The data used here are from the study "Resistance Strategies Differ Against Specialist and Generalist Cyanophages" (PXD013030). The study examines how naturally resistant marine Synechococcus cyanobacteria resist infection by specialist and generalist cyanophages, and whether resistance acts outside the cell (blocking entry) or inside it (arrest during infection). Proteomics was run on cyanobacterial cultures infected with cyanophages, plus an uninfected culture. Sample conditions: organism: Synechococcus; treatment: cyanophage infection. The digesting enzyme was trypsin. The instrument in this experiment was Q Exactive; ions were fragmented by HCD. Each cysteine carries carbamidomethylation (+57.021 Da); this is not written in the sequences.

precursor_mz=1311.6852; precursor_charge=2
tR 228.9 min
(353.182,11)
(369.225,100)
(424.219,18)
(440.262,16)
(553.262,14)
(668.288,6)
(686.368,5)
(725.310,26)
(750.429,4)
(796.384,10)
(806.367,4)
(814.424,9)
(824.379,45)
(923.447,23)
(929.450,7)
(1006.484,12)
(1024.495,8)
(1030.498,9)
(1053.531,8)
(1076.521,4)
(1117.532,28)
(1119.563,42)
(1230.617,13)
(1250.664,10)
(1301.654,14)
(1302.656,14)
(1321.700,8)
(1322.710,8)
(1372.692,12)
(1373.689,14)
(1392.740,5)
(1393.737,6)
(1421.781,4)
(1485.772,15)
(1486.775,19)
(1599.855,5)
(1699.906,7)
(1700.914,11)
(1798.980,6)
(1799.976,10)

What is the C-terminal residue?
Arginine [R].

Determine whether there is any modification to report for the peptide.
Yes. The peptide carries the following: cyclisation to pyroglutamate on the N-terminus and oxidation on M21.

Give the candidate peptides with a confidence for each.
[Gln->pyro-Glu]-QQLAEDGVVTILAAISTDGAM[Oxidation]VAPPR
Match probability: 90%
Other contenders: none found

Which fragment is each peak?
353.182: b3
369.225: y3
424.219: b4
440.262: y4
553.262: b5
668.288: b6
686.368: y6
725.310: b7
750.429: y8-CH4SO
796.384: a8
806.367: b8-H2O
814.424: y8
824.379: b8
923.447: b9
929.450: y9
1006.484: b10-H2O
1024.495: b10
1030.498: y10
1053.531: y11-CH4SO
1117.532: y11
1119.563: b11-H2O
1230.617: y12
1250.664: b12
1301.654: y13
1302.656: y13 isotope
1321.700: b13
1322.710: b13 isotope
1372.692: y14
1373.689: y14 isotope
1392.740: b14
1393.737: b14 isotope
1421.781: y15-CH4SO
1485.772: y15
1486.775: y15 isotope
1699.906: y17
1700.914: y17 isotope
1798.980: y18
1799.976: y18 isotope